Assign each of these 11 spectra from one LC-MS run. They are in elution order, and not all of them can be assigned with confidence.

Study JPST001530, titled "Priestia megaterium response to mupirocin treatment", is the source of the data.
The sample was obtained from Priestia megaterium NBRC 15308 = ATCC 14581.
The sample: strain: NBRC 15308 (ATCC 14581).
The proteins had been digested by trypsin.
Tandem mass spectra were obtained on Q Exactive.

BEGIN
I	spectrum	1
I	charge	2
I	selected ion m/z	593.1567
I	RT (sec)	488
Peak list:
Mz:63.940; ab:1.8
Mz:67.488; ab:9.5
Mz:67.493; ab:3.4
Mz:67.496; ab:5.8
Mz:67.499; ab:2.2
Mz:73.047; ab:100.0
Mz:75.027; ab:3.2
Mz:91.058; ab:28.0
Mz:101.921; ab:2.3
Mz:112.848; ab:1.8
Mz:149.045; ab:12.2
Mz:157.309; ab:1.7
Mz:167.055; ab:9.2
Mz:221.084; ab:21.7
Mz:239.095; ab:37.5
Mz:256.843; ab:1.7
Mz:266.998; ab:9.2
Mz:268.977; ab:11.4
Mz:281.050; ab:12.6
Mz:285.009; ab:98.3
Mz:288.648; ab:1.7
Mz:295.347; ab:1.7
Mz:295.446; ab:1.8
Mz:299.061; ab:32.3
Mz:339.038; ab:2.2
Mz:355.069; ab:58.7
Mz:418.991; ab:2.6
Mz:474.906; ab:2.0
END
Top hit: no peptide assigned

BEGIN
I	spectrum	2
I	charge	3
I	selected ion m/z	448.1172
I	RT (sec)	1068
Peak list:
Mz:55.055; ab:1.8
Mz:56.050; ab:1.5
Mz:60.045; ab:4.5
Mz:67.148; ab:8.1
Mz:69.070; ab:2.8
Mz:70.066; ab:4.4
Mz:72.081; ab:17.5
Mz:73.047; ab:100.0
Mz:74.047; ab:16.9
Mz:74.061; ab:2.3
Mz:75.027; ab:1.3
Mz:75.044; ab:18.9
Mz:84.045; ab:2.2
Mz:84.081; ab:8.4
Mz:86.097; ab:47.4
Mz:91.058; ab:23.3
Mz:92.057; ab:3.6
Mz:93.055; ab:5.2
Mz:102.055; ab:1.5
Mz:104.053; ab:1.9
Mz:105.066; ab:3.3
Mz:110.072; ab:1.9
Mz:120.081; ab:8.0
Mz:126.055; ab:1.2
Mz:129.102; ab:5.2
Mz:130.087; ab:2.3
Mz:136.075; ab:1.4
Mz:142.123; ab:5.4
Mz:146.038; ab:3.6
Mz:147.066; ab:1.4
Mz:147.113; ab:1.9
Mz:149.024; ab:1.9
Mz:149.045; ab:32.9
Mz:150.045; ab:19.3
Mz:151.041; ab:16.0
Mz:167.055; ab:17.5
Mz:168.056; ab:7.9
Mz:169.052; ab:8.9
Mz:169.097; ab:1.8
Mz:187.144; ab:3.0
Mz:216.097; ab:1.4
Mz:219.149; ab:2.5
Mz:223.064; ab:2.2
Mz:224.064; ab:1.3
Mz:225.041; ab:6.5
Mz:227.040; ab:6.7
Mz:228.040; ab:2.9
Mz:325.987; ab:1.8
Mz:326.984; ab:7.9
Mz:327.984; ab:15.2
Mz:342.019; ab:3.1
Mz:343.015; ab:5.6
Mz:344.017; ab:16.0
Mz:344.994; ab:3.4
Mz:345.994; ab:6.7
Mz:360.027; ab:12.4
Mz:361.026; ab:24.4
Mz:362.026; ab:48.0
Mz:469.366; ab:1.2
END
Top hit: unknown

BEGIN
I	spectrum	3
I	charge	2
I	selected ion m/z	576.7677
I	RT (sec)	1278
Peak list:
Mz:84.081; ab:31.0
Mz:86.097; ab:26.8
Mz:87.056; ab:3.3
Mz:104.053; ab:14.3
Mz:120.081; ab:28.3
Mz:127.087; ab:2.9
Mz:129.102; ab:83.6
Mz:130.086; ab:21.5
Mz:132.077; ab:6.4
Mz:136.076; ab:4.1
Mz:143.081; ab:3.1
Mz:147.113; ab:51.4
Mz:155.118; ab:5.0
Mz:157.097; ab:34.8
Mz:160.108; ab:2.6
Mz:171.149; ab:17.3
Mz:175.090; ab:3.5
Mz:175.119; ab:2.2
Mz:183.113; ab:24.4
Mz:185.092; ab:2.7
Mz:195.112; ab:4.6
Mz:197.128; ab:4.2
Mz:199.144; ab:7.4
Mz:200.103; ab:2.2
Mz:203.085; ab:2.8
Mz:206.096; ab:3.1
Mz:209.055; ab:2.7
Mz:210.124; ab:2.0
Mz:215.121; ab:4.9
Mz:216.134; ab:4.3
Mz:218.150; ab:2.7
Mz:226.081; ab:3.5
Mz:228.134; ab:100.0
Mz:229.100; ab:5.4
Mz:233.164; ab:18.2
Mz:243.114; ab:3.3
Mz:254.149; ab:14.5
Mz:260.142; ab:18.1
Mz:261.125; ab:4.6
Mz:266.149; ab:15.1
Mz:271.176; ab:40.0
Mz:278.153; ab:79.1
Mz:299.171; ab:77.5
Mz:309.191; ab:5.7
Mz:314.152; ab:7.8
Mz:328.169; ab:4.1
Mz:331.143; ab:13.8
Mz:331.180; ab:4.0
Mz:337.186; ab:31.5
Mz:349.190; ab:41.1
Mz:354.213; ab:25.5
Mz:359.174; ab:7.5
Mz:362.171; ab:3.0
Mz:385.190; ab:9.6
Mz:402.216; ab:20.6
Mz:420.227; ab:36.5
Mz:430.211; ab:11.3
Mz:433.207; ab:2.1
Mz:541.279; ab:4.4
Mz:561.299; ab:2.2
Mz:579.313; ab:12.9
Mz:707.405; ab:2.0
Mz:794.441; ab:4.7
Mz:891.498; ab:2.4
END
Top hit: unidentified

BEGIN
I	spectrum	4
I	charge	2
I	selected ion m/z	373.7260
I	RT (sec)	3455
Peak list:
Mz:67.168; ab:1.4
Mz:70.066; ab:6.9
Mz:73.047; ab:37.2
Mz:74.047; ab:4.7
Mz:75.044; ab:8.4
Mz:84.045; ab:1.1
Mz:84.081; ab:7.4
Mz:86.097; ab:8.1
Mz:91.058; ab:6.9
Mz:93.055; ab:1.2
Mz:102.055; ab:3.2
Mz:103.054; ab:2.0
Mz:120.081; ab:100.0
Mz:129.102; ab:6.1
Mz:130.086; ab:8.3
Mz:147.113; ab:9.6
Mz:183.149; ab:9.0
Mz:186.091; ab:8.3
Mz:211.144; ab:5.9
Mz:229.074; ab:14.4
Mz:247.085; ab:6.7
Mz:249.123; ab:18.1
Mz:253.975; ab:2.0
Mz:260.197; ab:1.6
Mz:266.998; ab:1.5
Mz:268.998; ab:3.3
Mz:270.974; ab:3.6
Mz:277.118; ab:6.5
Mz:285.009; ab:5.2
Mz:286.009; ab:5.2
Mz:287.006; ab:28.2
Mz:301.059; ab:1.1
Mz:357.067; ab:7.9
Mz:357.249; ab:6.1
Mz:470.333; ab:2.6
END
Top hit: no peptide assigned

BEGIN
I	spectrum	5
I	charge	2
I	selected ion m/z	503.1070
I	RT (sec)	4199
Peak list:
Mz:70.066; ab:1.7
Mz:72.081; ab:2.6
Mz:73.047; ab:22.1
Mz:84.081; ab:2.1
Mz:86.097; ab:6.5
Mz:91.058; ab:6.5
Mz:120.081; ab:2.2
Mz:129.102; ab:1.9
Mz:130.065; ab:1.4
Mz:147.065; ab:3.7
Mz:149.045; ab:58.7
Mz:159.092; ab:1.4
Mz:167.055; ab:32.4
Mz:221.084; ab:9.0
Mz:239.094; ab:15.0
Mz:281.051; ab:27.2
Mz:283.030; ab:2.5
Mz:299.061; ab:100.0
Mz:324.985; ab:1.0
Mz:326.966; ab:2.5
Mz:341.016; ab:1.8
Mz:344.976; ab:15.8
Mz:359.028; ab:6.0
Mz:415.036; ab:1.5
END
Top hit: unidentified

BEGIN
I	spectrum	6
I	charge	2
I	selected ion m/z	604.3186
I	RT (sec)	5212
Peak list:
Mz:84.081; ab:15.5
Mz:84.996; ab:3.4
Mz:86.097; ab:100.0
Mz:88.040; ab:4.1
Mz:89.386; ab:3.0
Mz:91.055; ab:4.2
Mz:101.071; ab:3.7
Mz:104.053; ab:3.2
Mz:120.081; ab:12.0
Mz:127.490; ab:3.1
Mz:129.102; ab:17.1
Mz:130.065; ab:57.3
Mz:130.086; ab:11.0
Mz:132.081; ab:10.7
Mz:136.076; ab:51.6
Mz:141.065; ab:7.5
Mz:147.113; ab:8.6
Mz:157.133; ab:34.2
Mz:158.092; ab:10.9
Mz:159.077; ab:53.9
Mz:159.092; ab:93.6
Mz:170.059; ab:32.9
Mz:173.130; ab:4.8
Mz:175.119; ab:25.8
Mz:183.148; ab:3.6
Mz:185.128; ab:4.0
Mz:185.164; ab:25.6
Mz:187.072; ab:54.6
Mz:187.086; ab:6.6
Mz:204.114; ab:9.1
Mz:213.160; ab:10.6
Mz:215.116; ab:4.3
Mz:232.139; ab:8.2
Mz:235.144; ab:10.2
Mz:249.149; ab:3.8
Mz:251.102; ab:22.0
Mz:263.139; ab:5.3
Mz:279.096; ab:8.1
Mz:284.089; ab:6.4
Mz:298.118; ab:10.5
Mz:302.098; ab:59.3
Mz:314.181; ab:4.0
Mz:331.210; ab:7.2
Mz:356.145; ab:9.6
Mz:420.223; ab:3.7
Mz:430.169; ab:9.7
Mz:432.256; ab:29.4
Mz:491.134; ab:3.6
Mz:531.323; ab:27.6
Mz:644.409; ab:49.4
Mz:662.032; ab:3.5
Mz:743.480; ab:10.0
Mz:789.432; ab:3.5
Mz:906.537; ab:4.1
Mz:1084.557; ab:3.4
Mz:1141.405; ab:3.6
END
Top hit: unassigned

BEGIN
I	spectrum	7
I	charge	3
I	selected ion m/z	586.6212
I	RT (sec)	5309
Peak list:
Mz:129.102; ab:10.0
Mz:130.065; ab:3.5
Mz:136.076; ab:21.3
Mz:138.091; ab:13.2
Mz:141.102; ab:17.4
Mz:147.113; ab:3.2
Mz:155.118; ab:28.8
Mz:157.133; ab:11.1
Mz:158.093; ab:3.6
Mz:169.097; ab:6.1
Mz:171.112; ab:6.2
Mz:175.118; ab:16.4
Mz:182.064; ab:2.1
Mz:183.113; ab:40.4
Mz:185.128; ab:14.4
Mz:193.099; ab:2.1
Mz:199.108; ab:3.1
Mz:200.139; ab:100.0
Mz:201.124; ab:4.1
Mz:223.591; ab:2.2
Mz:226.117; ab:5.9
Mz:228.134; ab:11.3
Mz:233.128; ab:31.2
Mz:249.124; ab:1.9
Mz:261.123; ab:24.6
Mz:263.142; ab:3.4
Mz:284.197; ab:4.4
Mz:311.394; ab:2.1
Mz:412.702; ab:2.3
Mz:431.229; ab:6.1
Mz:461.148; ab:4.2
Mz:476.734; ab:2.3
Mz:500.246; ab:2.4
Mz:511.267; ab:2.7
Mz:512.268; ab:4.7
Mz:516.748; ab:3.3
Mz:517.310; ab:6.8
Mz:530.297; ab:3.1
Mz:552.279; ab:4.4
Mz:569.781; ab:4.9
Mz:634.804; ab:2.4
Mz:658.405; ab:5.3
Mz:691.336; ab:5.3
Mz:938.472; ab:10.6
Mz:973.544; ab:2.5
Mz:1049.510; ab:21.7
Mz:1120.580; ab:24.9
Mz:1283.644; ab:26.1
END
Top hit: none found

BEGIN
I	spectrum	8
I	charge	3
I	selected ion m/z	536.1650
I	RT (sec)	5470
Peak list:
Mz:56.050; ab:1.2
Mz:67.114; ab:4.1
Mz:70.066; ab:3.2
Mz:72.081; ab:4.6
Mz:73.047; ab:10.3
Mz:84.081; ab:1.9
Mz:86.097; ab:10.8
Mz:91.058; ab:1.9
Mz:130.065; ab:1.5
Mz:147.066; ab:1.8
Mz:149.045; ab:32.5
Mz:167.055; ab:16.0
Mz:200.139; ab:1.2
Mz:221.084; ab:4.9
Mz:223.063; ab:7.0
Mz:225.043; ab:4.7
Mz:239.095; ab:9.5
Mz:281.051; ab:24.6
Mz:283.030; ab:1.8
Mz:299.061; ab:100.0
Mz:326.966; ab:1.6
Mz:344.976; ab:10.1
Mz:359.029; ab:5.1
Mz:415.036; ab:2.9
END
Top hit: no confident match

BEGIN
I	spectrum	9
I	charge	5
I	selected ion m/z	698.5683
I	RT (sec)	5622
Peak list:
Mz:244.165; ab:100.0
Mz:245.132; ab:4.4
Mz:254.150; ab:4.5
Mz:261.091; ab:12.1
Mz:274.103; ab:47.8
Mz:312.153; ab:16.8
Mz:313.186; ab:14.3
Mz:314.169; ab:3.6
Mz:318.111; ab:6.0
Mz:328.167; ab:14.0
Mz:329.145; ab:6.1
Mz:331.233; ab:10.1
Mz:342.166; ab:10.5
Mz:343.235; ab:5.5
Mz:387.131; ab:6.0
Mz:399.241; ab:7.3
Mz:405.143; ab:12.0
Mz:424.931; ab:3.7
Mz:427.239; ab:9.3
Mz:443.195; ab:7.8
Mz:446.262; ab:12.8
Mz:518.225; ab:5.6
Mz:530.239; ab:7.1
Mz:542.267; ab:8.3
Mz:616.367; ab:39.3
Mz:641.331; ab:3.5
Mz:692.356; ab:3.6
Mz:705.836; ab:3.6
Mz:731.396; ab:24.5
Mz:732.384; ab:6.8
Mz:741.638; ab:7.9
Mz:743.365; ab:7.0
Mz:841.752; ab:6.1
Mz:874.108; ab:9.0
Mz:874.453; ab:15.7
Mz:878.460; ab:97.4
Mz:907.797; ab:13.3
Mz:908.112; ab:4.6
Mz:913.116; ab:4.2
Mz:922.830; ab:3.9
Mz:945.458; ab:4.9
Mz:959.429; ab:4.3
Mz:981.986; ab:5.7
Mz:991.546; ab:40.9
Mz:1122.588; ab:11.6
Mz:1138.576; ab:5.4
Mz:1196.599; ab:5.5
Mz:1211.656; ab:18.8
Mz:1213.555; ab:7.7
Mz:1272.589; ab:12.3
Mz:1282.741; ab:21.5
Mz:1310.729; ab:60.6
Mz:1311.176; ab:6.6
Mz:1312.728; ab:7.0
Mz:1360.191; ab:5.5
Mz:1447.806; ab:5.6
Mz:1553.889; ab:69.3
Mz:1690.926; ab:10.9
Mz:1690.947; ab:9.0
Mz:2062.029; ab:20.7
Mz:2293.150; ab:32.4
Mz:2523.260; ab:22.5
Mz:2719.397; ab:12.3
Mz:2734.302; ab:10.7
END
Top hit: NVVVDPVMVCKGEDEALHPETTVSLRDVLVPK
Probability: 0.60
Fragment assignments: y(2) at 244.17, internal-VDP at 312.15, b(3) at 313.19, internal-VVD at 314.17, internal-PVM at 328.17, y(3) at 343.24, internal-PVMV at 427.24, internal-DPVM at 443.20, y(14) at 1553.89, y(15) at 1690.95
Likely co-fragmented peptide: SGEMLFDGIDLAK/2 at m/z 698.34, with b(3) at 274.10, y(3) at 331.23, b(4) at 405.14, y(4) at 446.26, b(5) at 518.23, y(6) at 616.37, y(7) at 731.40, y(8) at 878.46, y(9) at 991.55, y(10) at 1122.59

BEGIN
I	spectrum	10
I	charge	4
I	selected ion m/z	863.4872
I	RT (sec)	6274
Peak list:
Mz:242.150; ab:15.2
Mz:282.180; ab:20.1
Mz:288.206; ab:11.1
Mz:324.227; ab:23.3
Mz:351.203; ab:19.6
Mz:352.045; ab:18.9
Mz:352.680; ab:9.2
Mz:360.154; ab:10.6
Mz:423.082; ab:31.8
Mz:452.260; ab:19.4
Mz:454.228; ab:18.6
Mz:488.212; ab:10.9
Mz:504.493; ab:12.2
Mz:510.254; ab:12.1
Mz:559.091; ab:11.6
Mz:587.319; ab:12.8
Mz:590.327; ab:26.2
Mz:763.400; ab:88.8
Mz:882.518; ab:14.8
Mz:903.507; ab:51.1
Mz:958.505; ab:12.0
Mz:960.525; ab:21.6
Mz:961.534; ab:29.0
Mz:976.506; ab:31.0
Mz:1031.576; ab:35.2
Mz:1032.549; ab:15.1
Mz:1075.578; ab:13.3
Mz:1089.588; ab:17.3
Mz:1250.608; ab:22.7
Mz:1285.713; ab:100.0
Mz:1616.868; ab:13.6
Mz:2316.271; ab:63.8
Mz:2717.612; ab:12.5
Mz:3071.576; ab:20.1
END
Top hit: VALQELSAPLIPVFDKITVMPLVGTIDTDRAK
Probability: 0.60
Fragment assignments: internal-APL at 282.18, internal-PLI at 324.23, internal-DTDR at 488.21, internal-PVFDK at 587.32, y(5) at 590.33, y(9)-18 at 958.51, y(9) at 976.51, y(10) at 1075.58, y(12) at 1285.71, y(15) at 1616.87, y(21) at 2316.27

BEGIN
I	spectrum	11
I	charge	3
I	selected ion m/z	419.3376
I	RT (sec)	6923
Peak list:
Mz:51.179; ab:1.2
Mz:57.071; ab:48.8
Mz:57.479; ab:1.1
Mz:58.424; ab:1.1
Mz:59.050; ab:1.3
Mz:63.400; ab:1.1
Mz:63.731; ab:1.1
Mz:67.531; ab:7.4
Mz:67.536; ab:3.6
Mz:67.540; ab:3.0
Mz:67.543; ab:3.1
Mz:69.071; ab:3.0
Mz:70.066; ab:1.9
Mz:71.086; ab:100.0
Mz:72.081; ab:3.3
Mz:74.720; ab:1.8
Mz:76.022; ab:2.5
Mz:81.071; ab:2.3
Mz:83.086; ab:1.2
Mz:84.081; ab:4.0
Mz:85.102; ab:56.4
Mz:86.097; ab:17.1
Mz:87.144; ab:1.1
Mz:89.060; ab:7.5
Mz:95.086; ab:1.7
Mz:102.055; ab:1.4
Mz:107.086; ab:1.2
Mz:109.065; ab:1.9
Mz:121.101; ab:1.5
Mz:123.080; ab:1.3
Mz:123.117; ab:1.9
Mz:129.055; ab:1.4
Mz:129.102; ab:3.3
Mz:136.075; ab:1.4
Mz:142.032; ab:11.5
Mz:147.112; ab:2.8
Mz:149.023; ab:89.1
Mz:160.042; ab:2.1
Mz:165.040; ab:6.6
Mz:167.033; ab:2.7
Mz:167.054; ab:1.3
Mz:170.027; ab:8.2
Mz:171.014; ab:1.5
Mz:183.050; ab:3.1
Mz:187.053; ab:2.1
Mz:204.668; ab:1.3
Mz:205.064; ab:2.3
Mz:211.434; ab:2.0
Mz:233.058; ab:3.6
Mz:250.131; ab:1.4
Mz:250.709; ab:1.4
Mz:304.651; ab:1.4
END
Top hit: not identified